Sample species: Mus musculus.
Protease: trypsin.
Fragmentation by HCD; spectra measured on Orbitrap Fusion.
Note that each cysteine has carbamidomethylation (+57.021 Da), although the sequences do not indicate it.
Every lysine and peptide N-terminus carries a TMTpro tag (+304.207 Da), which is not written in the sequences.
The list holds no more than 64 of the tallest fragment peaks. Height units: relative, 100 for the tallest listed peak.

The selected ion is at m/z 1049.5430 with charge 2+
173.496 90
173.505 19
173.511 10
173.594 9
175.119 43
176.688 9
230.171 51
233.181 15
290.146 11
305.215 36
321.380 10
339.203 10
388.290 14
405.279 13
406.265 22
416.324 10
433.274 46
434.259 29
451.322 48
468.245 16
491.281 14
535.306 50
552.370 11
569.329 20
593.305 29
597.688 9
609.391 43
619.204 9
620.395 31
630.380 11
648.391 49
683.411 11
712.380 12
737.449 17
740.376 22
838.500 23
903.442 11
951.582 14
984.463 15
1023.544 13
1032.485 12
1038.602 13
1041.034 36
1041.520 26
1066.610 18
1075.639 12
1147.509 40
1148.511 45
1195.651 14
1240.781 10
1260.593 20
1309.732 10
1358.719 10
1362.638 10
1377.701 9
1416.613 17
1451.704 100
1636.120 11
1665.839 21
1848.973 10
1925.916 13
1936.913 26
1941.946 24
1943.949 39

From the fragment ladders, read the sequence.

The precursor ion at m/z 1049.5430 carries charge 2+, so its neutral mass is 2097.071 Da.

Beginning at water plus a proton (19.018), read the y ions from the C-terminus:
y1 451.322: +432.304 = K(+304.21)
y2 552.370: +101.048 = T
y3 609.391: +57.021 = G
y4 737.449: +128.058 = Q
y5 838.500: +101.051 = T
y6 951.582: +113.082 = L/I
y7 1066.610: +115.028 = D
y8 1195.651: +129.041 = E
y9 1358.719: +163.068 = Y
From the final y ion to the full peptide (MH+): 739.36 = a gap that this step does not resolve

b series from the N-terminal end, starting value H+ (1.007):
b1 433.274: +432.267 = Q with the terminal +304.21
b2 593.305: +160.031 = C(+57.02)
b3 740.376: +147.071 = F
b4 903.442: +163.066 = Y
b5 1032.485: +129.043 = E
b6 1147.509: +115.024 = D
b7 1260.593: +113.084 = L/I

The spectrum is assigned to QCFYEDITQGTK, calculated mass 2097.070 Da. Caveat: nothing in these steps tells L from I.

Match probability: 99%
Fragment ions: tag ion (305.215) | a_1 (405.279) | b_1 (433.274) | y_1 (451.322) | y_2 (552.370) | b_2 (593.305) | y_3 (609.391) | a_3 (712.380) | y_4 (737.449) | b_3 (740.376) | y_5 (838.500) | b_4 (903.442) | y_6 (951.582) | b_5 (1032.485) | parent-NH3²⁺ (1041.034) | y_7 (1066.610) | b_6 (1147.509) | b_6+i (1148.511) | y_8 (1195.651) | b_7 (1260.593) | y_9 (1358.719)